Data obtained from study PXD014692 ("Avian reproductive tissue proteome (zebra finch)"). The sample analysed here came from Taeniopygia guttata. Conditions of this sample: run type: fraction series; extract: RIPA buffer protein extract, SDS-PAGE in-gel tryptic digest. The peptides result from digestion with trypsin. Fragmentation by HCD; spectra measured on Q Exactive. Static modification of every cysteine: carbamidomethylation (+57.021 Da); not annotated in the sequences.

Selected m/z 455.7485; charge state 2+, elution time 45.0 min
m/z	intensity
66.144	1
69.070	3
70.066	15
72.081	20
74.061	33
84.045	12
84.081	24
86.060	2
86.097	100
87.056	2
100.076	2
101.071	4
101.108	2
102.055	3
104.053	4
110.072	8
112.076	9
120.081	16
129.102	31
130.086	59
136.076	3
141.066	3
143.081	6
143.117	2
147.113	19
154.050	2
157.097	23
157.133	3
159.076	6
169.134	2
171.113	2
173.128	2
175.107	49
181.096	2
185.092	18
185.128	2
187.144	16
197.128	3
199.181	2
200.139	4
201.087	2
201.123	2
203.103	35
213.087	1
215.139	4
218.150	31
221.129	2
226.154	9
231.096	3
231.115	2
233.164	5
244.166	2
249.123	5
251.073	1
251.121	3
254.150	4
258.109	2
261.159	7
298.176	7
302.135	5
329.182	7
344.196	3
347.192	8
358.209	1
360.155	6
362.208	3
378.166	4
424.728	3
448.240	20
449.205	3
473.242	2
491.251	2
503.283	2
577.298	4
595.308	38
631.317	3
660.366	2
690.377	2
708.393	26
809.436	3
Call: TTIFTEAK [99%]
Chemical formula: C41H67N9O14 | Share of listed intensity explained: 79% | Bond coverage: 7 of 7 | Source protein: Elongin-B (A0A674HQG9) | Protein's organism: Taeniopygia guttata | Stretches of unproven order: none
Identified fragments: {"74.061": "a1+", "84.045": "immonium E-H2O", "84.081": "immonium K-NH3", "86.097": "immonium L/I", "101.108": "immonium K", "102.055": "immonium E", "120.081": "immonium F", "129.102": "y1-H2O+", "130.086": "y1-NH3+", "147.113": "y1+", "175.107": "a2+", "185.092": "b2-H2O+", "187.144": "int. TI-CO", "197.128": "int. TI-H2O", "200.139": "y2-H2O+", "201.087": "int. EA", "201.123": "y2-NH3+", "203.103": "b2+", "213.087": "int. TE-H2O", "215.139": "int. TI", "218.150": "y2+", "221.129": "int. FT-CO", "231.096": "int. TE", "233.164": "int. IF-CO", "249.123": "int. FT", "261.159": "int. IF", "298.176": "b3-H2O+", "302.135": "int. TEA", "329.182": "y3-H2O+", "344.196": "int. TIF-H2O", "347.192": "y3+", "360.155": "int. FTE-H2O", "362.208": "int. TIF", "378.166": "int. FTE", "448.240": "y4+", "449.205": "int. FTEA", "491.251": "int. IFTE", "577.298": "y5-H2O+", "595.308": "y5+", "690.377": "y6-H2O+", "708.393": "y6+", "809.436": "y7+"}